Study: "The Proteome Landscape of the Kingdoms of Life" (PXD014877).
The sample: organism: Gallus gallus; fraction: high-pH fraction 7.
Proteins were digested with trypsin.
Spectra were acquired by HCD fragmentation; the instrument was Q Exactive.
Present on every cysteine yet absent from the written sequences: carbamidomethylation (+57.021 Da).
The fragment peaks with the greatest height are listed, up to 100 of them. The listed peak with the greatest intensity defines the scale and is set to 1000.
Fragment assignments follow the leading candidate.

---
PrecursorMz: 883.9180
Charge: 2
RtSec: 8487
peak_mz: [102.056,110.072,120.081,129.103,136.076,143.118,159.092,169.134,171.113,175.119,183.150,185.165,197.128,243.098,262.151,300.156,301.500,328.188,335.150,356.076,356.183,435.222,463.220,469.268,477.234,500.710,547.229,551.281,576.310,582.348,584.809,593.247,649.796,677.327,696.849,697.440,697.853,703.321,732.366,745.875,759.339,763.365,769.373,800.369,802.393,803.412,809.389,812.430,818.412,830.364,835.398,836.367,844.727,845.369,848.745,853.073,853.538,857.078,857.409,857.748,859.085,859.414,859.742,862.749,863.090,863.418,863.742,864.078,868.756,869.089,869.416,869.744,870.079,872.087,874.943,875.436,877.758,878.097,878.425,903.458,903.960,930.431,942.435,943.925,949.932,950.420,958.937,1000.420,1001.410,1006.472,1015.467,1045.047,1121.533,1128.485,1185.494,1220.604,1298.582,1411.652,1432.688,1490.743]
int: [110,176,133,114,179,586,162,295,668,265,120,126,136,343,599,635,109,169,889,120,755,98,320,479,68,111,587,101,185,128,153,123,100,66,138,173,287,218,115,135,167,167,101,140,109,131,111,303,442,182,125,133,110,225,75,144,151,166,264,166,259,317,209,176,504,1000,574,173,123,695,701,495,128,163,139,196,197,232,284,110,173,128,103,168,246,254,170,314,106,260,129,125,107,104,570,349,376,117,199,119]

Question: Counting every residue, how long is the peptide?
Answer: A total of 15 residues.

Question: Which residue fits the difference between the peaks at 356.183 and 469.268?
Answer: Subtraction gives 113.085, which matches the residue mass of leucine or isoleucine (L/I) (113.084).

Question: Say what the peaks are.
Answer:
mz,ion
102.06,E immonium
110.07,H immonium
175.12,y1
243.10,b2
328.19,a3
335.15,y2
356.18,b3
469.27,b4
500.71,y8^2
547.23,y4
582.35,b5
593.25,y10^2
649.80,y11^2
703.32,y6
1000.42,y8
1121.53,b10
1128.49,y9
1185.49,y10
1220.60,b11
1298.58,y11
1411.65,y12
1432.69,b13

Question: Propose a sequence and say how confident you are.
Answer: [Acetyl]-AELLLGQHCGVPDCR
ID confidence: secure, 99%

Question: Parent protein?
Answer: Zinc finger AN1-type containing 1 (ZFAND1, A0A1D5PDC2, Gallus gallus), residues 2 to 16.

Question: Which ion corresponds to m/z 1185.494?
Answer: The ion y10 gives the peak at m/z 1185.494; it corresponds to the last 10 residues (GQHCGVPDCR), charge 1+.

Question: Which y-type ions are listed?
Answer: y1, y2, y4, y6, y8, y9, y10, y11 and y12.